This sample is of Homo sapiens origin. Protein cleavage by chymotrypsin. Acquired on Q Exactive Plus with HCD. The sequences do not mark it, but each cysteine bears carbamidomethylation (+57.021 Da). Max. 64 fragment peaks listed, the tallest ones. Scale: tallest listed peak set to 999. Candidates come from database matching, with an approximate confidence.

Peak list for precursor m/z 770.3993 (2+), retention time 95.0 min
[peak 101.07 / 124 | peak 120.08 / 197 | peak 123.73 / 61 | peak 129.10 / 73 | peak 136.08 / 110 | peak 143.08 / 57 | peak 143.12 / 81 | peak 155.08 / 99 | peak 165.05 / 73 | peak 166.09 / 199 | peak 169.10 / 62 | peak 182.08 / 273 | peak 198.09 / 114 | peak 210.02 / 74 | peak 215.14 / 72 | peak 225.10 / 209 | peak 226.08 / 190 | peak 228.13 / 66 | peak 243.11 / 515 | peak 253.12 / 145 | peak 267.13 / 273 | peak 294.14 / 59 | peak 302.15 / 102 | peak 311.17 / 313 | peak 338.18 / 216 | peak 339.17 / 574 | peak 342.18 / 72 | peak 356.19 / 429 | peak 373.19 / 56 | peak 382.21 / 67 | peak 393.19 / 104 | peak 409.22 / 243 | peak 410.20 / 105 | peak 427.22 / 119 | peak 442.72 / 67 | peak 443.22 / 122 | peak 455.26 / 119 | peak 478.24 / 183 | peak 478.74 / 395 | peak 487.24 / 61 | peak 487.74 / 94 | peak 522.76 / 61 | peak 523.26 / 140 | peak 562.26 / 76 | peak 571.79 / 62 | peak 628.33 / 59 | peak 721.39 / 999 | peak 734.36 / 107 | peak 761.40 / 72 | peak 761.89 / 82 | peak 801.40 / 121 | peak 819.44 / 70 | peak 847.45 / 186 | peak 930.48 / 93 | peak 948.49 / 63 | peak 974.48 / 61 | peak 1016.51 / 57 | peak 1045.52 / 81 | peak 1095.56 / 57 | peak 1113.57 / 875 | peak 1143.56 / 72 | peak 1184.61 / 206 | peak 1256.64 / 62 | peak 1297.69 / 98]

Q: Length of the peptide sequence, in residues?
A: The peptide is 14 residues long.

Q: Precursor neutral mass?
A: Mass (neutral) 1538.784 Da, computed as (m/z − 1.00728) × 2.

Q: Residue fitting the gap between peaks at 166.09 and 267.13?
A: The spacing comes out at 101.04. That corresponds to threonine (T), residue mass 101.05.

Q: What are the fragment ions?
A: 166.09 y1 +F, 267.13 y2 +T, 721.39 y6, 1016.51 y9 +GTH, 1113.57 y10 +P, 1184.61 y11 +A, 1297.69 y12 +L, 243.11 b2 +QN, 356.19 b3 +L, 410.20 b8++, 1095.56 y10-H2O, 225.10 b2-H2O, 226.08 b2-NH3, 338.18 b3-H2O, 339.17 b3-NH3, 409.22 b4-H2O, 801.40 b8-H2O, 1143.56 b11-NH3, 571.79 b11-H2O++, 1256.64 b12-NH3, 628.33 b12-H2O++, 101.07 a1, 761.40 p-H2O++, 761.89 p-NH3++, 155.08 internal PG, 169.10 internal AP, 215.14 internal IT, 228.13 internal NL, 342.18 internal PPF, 393.19 internal PGTH, 455.26 internal PPFI, 120.08 Imm-F

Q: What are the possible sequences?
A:
1. QNLAPGTHPPFITF	high, 99%

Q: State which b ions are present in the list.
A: b2, b3 and b8.

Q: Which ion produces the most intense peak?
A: The annotation at m/z 721.39 is y6, which stands for the last 6 residues (PPFITF), charge 1+.

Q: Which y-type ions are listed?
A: y1, y2, y6, y9, y10, y11 and y12.

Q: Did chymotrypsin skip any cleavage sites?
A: Missed cleavage count: 2; located after L3 and F11.